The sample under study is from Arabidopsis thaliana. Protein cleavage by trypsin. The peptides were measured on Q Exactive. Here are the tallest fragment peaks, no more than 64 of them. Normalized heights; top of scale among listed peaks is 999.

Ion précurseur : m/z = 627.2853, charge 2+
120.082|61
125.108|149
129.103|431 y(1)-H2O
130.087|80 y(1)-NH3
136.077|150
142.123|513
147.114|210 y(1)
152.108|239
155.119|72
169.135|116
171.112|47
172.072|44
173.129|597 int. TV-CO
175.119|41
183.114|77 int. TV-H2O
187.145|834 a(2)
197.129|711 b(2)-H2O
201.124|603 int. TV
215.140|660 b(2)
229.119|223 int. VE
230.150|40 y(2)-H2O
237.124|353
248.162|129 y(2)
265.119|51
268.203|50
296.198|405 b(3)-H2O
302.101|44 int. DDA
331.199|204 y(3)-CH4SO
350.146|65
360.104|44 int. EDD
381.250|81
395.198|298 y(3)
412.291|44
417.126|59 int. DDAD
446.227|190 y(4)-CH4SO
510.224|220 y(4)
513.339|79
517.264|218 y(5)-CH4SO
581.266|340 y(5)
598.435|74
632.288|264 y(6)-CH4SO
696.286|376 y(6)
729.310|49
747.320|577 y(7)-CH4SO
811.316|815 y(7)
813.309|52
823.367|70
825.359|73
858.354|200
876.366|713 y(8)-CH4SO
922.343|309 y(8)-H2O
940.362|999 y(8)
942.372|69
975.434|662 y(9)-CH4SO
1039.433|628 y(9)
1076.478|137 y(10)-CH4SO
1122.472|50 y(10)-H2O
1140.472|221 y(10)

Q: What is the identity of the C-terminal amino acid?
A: Lysine (K)

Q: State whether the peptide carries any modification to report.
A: Yes. Reportable: oxidation on M9.

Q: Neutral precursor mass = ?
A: 1252.556 Da, i.e. (m/z − 1.00728) × 2.

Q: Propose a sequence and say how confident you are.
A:
#1 LTVEDDADM[+15.9949]TK	99%

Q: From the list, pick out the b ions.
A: b2.

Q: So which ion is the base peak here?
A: m/z 940.362, ion y(8), the last 8 residues (EDDADMTK), charge 1+.

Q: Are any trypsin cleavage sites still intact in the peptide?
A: Zero missed sites.

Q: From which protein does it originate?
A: Alanine--tRNA ligase, chloroplastic/mitochondrial (EMB86, Q9FFC7), residues 526 to 536; number of other genes with the same peptide: 2.